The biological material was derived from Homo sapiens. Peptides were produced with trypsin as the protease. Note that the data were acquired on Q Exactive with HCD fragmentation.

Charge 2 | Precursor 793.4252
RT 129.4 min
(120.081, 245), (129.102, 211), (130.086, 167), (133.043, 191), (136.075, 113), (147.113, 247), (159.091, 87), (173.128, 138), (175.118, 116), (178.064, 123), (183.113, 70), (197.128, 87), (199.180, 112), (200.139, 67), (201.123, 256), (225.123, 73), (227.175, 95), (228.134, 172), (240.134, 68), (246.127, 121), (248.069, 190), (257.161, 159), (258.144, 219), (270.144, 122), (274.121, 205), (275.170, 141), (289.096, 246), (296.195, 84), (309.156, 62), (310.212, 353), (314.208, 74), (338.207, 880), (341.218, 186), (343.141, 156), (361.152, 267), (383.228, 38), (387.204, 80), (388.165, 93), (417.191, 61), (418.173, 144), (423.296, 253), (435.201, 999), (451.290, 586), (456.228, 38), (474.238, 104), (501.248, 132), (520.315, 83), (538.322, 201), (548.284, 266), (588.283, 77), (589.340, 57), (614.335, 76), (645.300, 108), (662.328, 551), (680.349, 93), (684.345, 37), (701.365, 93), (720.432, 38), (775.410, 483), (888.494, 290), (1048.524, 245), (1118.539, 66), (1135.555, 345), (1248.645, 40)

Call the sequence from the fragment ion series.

From precursor m/z 793.4252 and charge 2+, the neutral mass comes to 1584.836 Da.

y series, reading in from the C-terminus, initial value water plus a proton (19.018):
y1 147.113: +128.095 = K
y2 275.170: +128.057 = Q
y3 435.201: +160.031 = C(+57.02)
y4 548.284: +113.083 = L/I
y5 662.328: +114.044 = N
y6 775.410: +113.082 = L/I
y7 888.494: +113.084 = L/I
y8 1048.524: +160.030 = C(+57.02)
y9 1135.555: +87.031 = S
y10 1248.645: +113.090 = L/I
Delta (MH+ - last y): 337.20 = a gap (residues unknown)

b ladder from the N-terminus, baseline proton = 1.007:
b? 225.123: +224.116 = a gap (residues unknown)
b? 338.207: +113.084 = L/I
b? 451.290: +113.083 = L/I
b? 538.322: +87.032 = S

These singly charged ions give only part of the sequence: <224.116>LLSC(cam)LLNLC(cam)QK. Mass does not tell L from I, so L stands for either.

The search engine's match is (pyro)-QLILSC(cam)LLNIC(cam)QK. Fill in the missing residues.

224.116: (pyro)-QL, 224.116 by calculation
Whole peptide: calculated 1584.837 Da, measured 1584.836.

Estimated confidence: 0.99
Assignments:
129.102,y(1)-H2O+
130.086,y(1)-NH3+
133.043,C(cam) immonium
147.113,y(1)+
173.128,internal-LS-CO
183.113,internal-LS-H2O
197.128,a(2)+
199.180,internal-LI-CO
200.139,internal-LN-CO
201.123,internal-LS
225.123,b(2)+
227.175,internal-LI
228.134,internal-LN
246.127,internal-C(cam)L-CO
248.069,internal-SC(cam)
257.161,y(2)-H2O+
258.144,y(2)-NH3+
274.121,internal-C(cam)L
275.170,y(2)+
289.096,internal-C(cam)Q
296.195,internal-ILS-H2O
310.212,a(3)+
314.208,internal-ILS
338.207,b(3)+
341.218,internal-LLN
343.141,internal-LSC(cam)-H2O
361.152,internal-LSC(cam)
387.204,internal-C(cam)LL
388.165,internal-NIC(cam)
417.191,y(3)-H2O+
418.173,y(3)-NH3+
423.296,a(4)+
435.201,y(3)+
451.290,b(4)+
474.238,internal-ILSC(cam)
501.248,internal-C(cam)LLN
520.315,b(5)-H2O+
538.322,b(5)+
548.284,y(4)+
645.300,y(5)-NH3+
662.328,y(5)+
775.410,y(6)+
888.494,y(7)+
1048.524,y(8)+
1118.539,y(9)-NH3+
1135.555,y(9)+
1248.645,y(10)+